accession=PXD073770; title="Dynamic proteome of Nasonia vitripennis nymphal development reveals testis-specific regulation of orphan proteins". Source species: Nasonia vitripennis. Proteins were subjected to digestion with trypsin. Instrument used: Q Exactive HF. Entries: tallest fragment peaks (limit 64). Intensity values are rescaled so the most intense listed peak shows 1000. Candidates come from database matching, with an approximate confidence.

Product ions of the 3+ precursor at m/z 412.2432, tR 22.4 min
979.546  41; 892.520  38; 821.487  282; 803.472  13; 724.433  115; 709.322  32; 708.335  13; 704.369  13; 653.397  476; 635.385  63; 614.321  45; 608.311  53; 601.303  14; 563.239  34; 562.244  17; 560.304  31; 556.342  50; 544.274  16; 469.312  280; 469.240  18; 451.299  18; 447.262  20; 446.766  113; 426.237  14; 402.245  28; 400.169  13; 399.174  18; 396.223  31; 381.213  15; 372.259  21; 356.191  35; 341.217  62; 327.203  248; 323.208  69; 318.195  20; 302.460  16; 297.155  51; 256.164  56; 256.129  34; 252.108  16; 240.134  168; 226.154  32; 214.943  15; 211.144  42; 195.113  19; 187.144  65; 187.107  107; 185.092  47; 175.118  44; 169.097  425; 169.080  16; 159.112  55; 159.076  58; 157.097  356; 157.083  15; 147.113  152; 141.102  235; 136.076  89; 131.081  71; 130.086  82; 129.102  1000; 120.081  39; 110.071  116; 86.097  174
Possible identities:
1) GVVSAPAPSPPKK	high
Modified residues: none; Share of listed intensity explained: 81%; Bond coverage: 10 of 12; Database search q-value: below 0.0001; Protein: Uncharacterized protein (100116625, A0A7M7G319); Residues: 74-86; Neutral mass: 1233.708 Da; Order not shown by the fragments: G1-V2, P11-K12
What each peak is: a2 at 129.102, y1-17 at 130.086, SA-28 internal at 131.081, AP-28 internal at 141.102, y1 at 147.113, b2 at 157.097, SA internal at 159.076, VS-28 internal at 159.112, AP internal at 169.097, PS internal at 185.092, VS internal at 187.107, PP internal at 195.113, PK internal at 226.154, APA internal at 240.134, SAP internal at 256.129, b3 at 256.164, y6-18^2+ at 318.195, PPK internal at 323.208, y6^2+ at 327.203, y3 at 372.259, b5-18 at 396.223, y8-18^2+ at 402.245, y9^2+ at 446.766, y4-18 at 451.299, y4 at 469.312, y5 at 556.342, y6-18 at 635.385, y6 at 653.397, y7 at 724.433, y8-18 at 803.472, y8 at 821.487, y9 at 892.520, y10 at 979.546